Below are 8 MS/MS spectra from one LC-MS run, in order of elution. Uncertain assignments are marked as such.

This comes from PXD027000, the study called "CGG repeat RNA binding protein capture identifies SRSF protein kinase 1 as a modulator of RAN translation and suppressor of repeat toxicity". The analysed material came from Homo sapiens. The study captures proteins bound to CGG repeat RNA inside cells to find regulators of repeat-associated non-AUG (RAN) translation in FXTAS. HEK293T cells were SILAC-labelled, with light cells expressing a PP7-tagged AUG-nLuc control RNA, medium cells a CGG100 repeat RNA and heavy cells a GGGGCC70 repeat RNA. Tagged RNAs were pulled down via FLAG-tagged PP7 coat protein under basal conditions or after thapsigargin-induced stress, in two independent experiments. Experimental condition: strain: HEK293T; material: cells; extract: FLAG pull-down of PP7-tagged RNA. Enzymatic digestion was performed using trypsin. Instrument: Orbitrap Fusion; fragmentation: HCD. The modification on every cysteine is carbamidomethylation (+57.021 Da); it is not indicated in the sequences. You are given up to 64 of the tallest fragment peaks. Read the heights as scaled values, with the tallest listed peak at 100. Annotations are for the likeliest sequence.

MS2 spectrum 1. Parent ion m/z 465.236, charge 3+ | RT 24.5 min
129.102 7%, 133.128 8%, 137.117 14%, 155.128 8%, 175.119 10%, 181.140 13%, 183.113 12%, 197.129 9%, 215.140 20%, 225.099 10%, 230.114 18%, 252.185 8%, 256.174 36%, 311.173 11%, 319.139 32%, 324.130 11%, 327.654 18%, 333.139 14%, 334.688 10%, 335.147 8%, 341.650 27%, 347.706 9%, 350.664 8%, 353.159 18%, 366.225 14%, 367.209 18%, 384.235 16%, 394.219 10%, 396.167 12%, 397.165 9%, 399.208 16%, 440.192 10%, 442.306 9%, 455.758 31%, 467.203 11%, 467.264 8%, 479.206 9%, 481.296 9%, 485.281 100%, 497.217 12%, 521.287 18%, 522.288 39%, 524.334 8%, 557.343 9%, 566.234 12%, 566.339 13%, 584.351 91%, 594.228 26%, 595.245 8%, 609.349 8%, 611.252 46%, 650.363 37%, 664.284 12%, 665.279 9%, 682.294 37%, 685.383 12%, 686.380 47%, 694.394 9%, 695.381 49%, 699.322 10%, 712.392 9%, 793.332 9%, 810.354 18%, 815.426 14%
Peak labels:
y1: 155.128
y2: 256.174
y3: 384.235
y4: 485.281
y5: 584.351
b3: 353.159
b4: 440.192
b5: 497.217
b6: 611.252
b7: 682.294
b7++: 341.650
b8: 810.354
y1-H2O: 137.117
y3-H2O: 366.225
y3-NH3: 367.209
y5-H2O: 566.339
y6-H2O: 694.394
y6-NH3: 695.381
y6-H2O++: 347.706
b3-H2O: 335.147
b5-H2O: 479.206
b6-NH3: 594.228
b7-H2O: 664.284
b7-NH3++: 333.139
b8-NH3: 793.332
b8-NH3++: 397.165
int HS: 225.099
int TQ: 230.114
int HSGN: 396.167
Assignment: SQHSGNAQVTQTK[+8.0142], probability 99%
Chemical formula: C49[13C]6H92N18[15N]2O22
Intensity explained: 57%
Protein match: ATP-dependent RNA helicase DDX1 (DDX1, Q92499)
Organism: Homo sapiens

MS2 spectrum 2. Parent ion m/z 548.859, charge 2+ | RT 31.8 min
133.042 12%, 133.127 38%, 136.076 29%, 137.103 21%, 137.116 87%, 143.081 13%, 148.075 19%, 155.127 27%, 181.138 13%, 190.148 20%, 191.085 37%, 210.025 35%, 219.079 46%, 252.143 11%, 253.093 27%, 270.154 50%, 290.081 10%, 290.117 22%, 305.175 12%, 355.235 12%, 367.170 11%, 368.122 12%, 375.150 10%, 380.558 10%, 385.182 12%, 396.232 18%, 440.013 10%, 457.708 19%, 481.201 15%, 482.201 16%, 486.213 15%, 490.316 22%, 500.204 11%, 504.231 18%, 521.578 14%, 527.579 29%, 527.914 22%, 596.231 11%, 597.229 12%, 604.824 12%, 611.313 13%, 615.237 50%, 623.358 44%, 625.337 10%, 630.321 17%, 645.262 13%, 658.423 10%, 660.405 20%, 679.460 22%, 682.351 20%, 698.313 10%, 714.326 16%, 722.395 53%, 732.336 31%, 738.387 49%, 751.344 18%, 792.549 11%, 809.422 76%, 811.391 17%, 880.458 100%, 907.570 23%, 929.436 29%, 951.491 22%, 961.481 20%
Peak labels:
y4: 490.316
y6: 679.460
y7: 792.549
y8: 907.570
b2: 190.148
b3: 305.175
y1-H2O: 133.127
Assignment: GK[+4.0251]DIGK[+4.0251]PIEK[+4.0251], probability 40%

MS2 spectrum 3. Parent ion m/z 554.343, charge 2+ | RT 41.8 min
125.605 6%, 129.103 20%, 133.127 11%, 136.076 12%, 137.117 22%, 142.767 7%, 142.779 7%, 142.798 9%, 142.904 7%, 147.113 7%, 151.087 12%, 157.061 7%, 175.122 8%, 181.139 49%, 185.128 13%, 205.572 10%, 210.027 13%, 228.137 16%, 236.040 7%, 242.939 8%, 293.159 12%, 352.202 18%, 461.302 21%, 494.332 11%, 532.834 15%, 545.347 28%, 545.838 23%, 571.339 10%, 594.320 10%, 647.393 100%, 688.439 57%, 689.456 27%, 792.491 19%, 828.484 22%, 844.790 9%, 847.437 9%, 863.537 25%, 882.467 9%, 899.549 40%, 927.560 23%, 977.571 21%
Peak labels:
y1: 181.139
y7: 647.393
b2: 228.137
b4: 461.302
b9: 828.484
b10: 927.560
y8-NH3: 792.491
y9-NH3: 863.537
y10-NH3: 977.571
parent-H2O++: 545.347
parent-NH3++: 545.838
Assignment: LNAR[+6.0201]PGVGGVR[+6.0201], probability 55%

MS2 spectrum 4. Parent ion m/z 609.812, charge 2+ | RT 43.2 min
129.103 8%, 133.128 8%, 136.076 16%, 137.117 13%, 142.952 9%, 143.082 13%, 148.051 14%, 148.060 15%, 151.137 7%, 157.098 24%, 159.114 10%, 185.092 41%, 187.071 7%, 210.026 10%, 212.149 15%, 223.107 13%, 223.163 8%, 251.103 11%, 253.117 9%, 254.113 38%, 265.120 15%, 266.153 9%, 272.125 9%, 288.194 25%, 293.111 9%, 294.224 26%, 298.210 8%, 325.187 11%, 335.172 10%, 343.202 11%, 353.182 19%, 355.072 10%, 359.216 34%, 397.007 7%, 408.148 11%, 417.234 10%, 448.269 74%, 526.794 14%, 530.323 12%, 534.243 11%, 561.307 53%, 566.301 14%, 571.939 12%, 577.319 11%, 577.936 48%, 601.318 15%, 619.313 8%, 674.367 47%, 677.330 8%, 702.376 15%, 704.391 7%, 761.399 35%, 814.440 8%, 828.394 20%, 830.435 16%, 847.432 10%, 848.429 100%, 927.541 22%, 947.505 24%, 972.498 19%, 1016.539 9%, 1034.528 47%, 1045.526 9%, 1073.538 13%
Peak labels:
y1: 151.137
y4: 448.269
y5: 577.319
y6: 674.367
y7: 761.399
y8: 848.429
y9: 947.505
y10: 1034.528
y11++: 566.301
b2: 185.092
b3: 272.125
y1-H2O: 133.128
y8-H2O: 830.435
y10-H2O: 1016.539
b3-H2O: 254.113
b4-H2O: 353.182
a2: 157.098
Assignment: SPSVSSPEPAEK[+4.0251], probability 99%
Chemical formula: C51H79[2H]4N13O21
Intensity explained: 44%
Protein match: Serine/arginine repetitive matrix protein 2 (SRRM2, Q9UQ35)
Organism: Homo sapiens

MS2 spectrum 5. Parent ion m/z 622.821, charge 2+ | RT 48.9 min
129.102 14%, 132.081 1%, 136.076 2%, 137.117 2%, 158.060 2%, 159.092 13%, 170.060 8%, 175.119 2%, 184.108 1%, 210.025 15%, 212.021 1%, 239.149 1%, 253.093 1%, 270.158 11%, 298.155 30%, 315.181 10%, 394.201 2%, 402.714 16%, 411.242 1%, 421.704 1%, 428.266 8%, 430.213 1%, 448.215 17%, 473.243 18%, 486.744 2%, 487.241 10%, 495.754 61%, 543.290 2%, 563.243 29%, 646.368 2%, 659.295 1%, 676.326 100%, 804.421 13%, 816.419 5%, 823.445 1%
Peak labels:
y1: 175.119
y10++: 543.290
b6: 487.241
Assignment: SAGITGMSHRAR isolated at M+1, probability 40%

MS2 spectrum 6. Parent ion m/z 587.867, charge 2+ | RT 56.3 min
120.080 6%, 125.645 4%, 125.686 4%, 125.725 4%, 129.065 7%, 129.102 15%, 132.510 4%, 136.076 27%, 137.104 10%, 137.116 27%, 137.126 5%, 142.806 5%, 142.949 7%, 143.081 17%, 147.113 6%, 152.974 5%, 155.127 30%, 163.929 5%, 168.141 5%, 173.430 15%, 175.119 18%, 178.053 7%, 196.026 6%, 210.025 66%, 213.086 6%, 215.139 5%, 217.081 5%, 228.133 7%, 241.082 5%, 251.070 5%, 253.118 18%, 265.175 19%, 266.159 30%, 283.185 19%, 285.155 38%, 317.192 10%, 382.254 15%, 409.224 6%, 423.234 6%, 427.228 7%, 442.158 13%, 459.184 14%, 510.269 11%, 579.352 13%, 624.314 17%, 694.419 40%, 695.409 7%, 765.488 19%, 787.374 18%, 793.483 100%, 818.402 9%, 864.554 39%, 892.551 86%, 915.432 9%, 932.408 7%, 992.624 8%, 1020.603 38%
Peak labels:
y1: 155.127
y2: 283.185
y3: 382.254
b6: 694.419
b7: 793.483
b8: 892.551
b9: 1020.603
y1-H2O: 137.116
y2-H2O: 265.175
y2-NH3: 266.159
a7: 765.488
a8: 864.554
parent-NH3++: 579.352
Assignment: IR[+10.0083]ELTAVVQK[+8.0142], probability 65%

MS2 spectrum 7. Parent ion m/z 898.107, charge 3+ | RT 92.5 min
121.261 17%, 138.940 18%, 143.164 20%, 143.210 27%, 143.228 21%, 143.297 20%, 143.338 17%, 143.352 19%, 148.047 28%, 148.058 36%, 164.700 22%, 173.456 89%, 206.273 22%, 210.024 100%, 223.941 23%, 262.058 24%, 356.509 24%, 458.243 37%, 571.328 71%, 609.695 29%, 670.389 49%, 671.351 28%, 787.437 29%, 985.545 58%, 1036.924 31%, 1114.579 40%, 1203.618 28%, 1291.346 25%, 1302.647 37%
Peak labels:
y3: 458.243
y4: 571.328
y5: 670.389
y8: 985.545
y9: 1114.579
y11: 1302.647
b7: 787.437
Assignment: ER[+6.0201]PTPSLNNNCTTSEDSLVLYNR[+6.0201], probability 90%
Chemical formula: C98[13C]12H178N34O42S
Intensity explained: 32%
Protein match: Bifunctional glutamate/proline--tRNA ligase (EPRS1, P07814)
Organism: Homo sapiens

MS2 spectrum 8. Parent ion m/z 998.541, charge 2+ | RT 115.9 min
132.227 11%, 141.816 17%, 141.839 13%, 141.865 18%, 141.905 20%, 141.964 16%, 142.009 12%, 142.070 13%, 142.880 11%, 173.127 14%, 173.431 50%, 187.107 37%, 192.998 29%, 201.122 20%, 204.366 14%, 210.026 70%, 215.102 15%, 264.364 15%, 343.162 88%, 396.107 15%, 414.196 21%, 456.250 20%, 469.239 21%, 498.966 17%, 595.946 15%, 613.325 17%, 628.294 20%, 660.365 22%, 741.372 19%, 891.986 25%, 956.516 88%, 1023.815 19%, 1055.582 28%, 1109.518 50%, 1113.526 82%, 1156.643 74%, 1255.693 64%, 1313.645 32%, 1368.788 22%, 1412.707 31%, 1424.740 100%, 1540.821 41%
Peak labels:
y8: 956.516
y9: 1055.582
y10: 1156.643
y11: 1255.693
y12: 1368.788
y14: 1540.821
b2: 215.102
b3: 343.162
b4: 456.250
b6: 628.294
b7: 741.372
a2: 187.107
int QIGD: 414.196
Assignment: DVQIGDIVTVGECR[+6.0201]PLSK[+4.0251], probability 90%
Chemical formula: C78[13C]6H140[2H]4N24O29S
Intensity explained: 41%
Protein match: Small ribosomal subunit protein uS17 (RPS11, P62280)
Organism: Homo sapiens